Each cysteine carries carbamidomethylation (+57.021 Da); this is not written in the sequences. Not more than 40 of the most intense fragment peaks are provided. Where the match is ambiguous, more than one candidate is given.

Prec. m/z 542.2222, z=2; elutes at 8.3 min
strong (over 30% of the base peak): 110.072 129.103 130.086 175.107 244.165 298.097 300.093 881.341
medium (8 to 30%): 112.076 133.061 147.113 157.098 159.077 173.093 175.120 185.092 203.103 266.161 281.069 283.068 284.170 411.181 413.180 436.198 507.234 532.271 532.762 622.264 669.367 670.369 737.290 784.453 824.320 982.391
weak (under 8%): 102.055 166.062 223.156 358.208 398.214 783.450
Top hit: TTGSDDATCR 0.99
PTMs: only the fixed ones
Precursor error: -0.0 ppm
Bond coverage: 8 of 9
From protein: Guanine nucleotide-binding protein G(I)/G(S)/G(T) subunit beta-2 (GNB2, P62879)
Protein's organism: Homo sapiens
Annotation: 175.11 -> a2, 175.12 -> y1, 185.09 -> b2-H2O, 203.10 -> b2, 436.20 -> y3, 507.23 -> y4, 622.26 -> y5, 737.29 -> y6, 824.32 -> y7, 881.34 -> y8, 982.39 -> y9

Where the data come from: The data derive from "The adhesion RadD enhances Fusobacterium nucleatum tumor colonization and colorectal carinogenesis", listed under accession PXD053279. The sample was taken from Homo sapiens. The study asks which human colorectal cancer cell surface receptor binds the Fusobacterium nucleatum adhesin RadD. Biotinylated membrane proteins from wild type or radD-deleted F. nucleatum were immobilised on streptavidin resin as bait and incubated with HCT116 cell membrane proteins. The bound proteins were then identified by mass spectrometry. Sample details: strain: HCT116 (prey membrane proteins); material: streptavidin pull-down eluate; genotype: wild type F. nucleatum bait; treatment: bait: biotinylated F. nucleatum membrane proteins. The protease here was trypsin. Data were collected with HCD fragmentation on Q Exactive HF.